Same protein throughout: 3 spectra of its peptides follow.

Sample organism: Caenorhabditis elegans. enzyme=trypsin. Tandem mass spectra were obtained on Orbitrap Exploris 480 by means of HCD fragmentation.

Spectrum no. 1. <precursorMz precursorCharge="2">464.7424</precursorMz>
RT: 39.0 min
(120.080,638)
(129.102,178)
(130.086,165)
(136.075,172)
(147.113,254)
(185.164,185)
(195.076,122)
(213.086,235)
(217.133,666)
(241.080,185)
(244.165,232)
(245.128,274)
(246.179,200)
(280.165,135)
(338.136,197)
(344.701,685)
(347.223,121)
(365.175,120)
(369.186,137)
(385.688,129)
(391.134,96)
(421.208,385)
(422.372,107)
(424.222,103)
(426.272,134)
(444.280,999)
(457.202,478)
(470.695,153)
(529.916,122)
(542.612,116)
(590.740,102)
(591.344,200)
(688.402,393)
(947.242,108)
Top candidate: (pyro)-QEPFPTVK
Posterior probability: 99%
What each peak is:
(120.080,638) [imm F]
(129.102,178) [y1-H2O]
(130.086,165) [y1-NH3]
(136.075,172) [?]
(147.113,254) [y1]
(185.164,185) [?]
(195.076,122) [?]
(213.086,235) [a2]
(217.133,666) [internal-PF-CO]
(241.080,185) [b2]
(244.165,232) [?]
(245.128,274) [internal-PF]
(246.179,200) [y2]
(280.165,135) [?]
(338.136,197) [b3]
(344.701,685) [y6^2]
(347.223,121) [y3]
(365.175,120) [?]
(369.186,137) [?]
(385.688,129) [?]
(391.134,96) [?]
(421.208,385) [?]
(422.372,107) [?]
(424.222,103) [?]
(426.272,134) [y4-H2O]
(444.280,999) [y4]
(457.202,478) [?]
(470.695,153) [?]
(529.916,122) [?]
(542.612,116) [?]
(590.740,102) [?]
(591.344,200) [y5]
(688.402,393) [y6]
(947.242,108) [?]

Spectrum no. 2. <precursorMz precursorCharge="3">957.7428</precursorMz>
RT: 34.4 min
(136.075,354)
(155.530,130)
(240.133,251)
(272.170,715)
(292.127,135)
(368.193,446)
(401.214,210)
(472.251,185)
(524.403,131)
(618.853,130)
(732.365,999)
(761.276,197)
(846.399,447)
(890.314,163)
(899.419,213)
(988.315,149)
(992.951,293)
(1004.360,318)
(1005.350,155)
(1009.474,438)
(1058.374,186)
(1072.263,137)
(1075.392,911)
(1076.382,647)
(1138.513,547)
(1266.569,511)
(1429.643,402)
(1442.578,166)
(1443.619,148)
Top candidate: SHEEYDENAPAAQYQEYNPYAEPR
Posterior probability: 99%
What each peak is:
(136.075,354) [imm Y]
(155.530,130) [?]
(240.133,251) [internal-APA]
(272.170,715) [y2]
(292.127,135) [internal-QY]
(368.193,446) [internal-PAAQ]
(401.214,210) [y3]
(472.251,185) [y4]
(524.403,131) [?]
(618.853,130) [?]
(732.365,999) [y6]
(761.276,197) [b6]
(846.399,447) [y7]
(890.314,163) [b7]
(899.419,213) [?]
(988.315,149) [?]
(992.951,293) [?]
(1004.360,318) [b8]
(1005.350,155) [?]
(1009.474,438) [y8]
(1058.374,186) [b9-NH3]
(1072.263,137) [?]
(1075.392,911) [b9]
(1076.382,647) [?]
(1138.513,547) [y9]
(1266.569,511) [y10]
(1429.643,402) [y11]
(1442.578,166) [b13]
(1443.619,148) [?]

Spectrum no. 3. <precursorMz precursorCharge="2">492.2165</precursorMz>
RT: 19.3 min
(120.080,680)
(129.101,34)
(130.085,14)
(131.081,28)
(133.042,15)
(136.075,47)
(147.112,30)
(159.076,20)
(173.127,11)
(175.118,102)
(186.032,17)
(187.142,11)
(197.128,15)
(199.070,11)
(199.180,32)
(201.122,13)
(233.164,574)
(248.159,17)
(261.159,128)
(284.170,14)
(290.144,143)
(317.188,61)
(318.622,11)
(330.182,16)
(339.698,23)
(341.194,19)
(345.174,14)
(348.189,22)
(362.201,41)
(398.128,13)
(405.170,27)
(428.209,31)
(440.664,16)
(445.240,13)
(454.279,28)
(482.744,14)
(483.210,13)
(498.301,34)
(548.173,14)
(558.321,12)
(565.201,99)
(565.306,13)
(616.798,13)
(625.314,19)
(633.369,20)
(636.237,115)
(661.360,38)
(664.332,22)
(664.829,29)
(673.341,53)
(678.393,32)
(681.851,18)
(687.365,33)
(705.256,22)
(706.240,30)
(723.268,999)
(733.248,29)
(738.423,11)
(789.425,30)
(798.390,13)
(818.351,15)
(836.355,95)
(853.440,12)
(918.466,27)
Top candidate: FLSAC(cam)DDR
Posterior probability: 99%
What each peak is:
(120.080,680) [imm F]
(129.101,34) [?]
(130.085,14) [?]
(131.081,28) [internal-SA-CO]
(133.042,15) [imm C(cam)]
(136.075,47) [?]
(147.112,30) [?]
(159.076,20) [internal-SA]
(173.127,11) [internal-LS-CO]
(175.118,102) [y1]
(186.032,17) [?]
(187.142,11) [?]
(197.128,15) [?]
(199.070,11) [?]
(199.180,32) [?]
(201.122,13) [internal-LS]
(233.164,574) [a2]
(248.159,17) [?]
(261.159,128) [b2]
(284.170,14) [?]
(290.144,143) [y2]
(317.188,61) [?]
(318.622,11) [y5^2]
(330.182,16) [b3-H2O]
(339.698,23) [?]
(341.194,19) [?]
(345.174,14) [?]
(348.189,22) [b3]
(362.201,41) [?]
(398.128,13) [?]
(405.170,27) [y3]
(428.209,31) [?]
(440.664,16) [?]
(445.240,13) [?]
(454.279,28) [?]
(482.744,14) [?]
(483.210,13) [precursor-H2O^2]
(498.301,34) [?]
(548.173,14) [y4-NH3]
(558.321,12) [?]
(565.201,99) [y4]
(565.306,13) [?]
(616.798,13) [?]
(625.314,19) [?]
(633.369,20) [?]
(636.237,115) [y5]
(661.360,38) [?]
(664.332,22) [?]
(664.829,29) [?]
(673.341,53) [?]
(678.393,32) [?]
(681.851,18) [?]
(687.365,33) [?]
(705.256,22) [y6-H2O]
(706.240,30) [y6-NH3]
(723.268,999) [y6]
(733.248,29) [?]
(738.423,11) [?]
(789.425,30) [?]
(798.390,13) [?]
(818.351,15) [?]
(836.355,95) [y7]
(853.440,12) [?]
(918.466,27) [?]

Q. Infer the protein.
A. WD_REPEATS_REGION domain-containing protein (CELE_F02E9.10, A5Z2V7).

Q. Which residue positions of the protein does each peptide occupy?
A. QEPFPTVK (153-160), FLSACDDR (216-223), SHEEYDENAPAAQYQEYNPYAEPR (392-415).

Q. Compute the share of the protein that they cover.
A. Residues covered: 40; residues in the protein: 455; coverage: 9%.